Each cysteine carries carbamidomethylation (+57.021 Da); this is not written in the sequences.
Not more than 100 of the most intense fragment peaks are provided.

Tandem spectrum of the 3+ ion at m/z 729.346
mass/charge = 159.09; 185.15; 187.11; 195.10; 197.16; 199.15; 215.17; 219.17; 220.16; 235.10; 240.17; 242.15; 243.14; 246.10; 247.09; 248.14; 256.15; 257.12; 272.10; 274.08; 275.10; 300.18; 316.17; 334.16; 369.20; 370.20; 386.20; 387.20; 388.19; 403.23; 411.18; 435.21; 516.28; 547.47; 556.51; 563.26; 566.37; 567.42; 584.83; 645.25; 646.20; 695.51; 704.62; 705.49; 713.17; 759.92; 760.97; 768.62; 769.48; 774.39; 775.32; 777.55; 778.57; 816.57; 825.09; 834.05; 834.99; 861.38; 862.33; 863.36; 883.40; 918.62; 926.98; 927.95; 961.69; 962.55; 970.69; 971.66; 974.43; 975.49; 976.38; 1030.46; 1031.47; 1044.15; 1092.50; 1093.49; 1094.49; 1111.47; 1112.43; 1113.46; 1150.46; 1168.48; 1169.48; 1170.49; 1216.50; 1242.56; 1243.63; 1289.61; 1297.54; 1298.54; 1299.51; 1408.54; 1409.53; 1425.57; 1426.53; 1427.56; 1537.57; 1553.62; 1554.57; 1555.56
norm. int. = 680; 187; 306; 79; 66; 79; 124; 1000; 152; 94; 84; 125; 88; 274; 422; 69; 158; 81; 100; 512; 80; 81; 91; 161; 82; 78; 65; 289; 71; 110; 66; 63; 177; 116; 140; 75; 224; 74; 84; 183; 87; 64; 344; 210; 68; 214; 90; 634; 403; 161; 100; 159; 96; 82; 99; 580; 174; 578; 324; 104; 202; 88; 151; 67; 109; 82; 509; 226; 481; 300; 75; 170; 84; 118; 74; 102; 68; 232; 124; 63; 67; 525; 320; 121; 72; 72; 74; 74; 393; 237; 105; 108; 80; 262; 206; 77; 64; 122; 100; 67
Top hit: VFSWLQQEGHLSEEEMAR(+10.01) - very strong, 99%
PTMs: a heavy SILAC label on R18; Intensity explained: 57%; Bond coverage: 17 of 17; Source protein: Trifunctional purine biosynthetic protein adenosine-3 (GART, P22102); Position in protein: 712-729; Species: Homo sapiens; Residues the ladder does not order: none
Annotated peaks: 185.15 = y1 | 256.15 = y2 | 387.20 = y3 | 516.28 = y4 | 645.25 = y5 | 774.39 = y6 | 861.38 = y7 | 974.43 = y8 | 1111.47 = y9 | 1168.48 = y10 | 584.83 = y10^2+ | 1297.54 = y11 | 1425.57 = y12 | 713.17 = y12^2+ | 1553.62 = y13 | 777.55 = y13^2+ | 834.05 = y14^2+ | 926.98 = y15^2+ | 970.69 = y16^2+ | 1044.15 = y17^2+ | 247.09 = b2 | 334.16 = b3 | 369.20 = y3-18 | 1093.49 = y9-18 | 1150.46 = y10-18 | 1408.54 = y12-17 | 316.17 = b3-18 | 219.17 = a2 | 556.51 = y9^2+ or y14^3+ | 159.09 = Imm-W | 388.19 = y3 isotope | 646.20 = y5 isotope | 775.32 = y6 isotope | 862.33 = y7 isotope | 975.49 = y8 isotope | 1112.43 = y9 isotope | 1169.48 = y10 isotope | 1298.54 = y11 isotope | 1409.53 = y12-17 isotope | 1426.53 = y12 isotope | 1554.57 = y13 isotope

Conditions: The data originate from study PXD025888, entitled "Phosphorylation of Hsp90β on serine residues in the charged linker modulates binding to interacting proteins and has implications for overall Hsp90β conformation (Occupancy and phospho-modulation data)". Sample organism: Homo sapiens. Tandem mass spectra were obtained on Orbitrap Fusion. Fragment masses are of low resolution, good to about 0.5 m/z.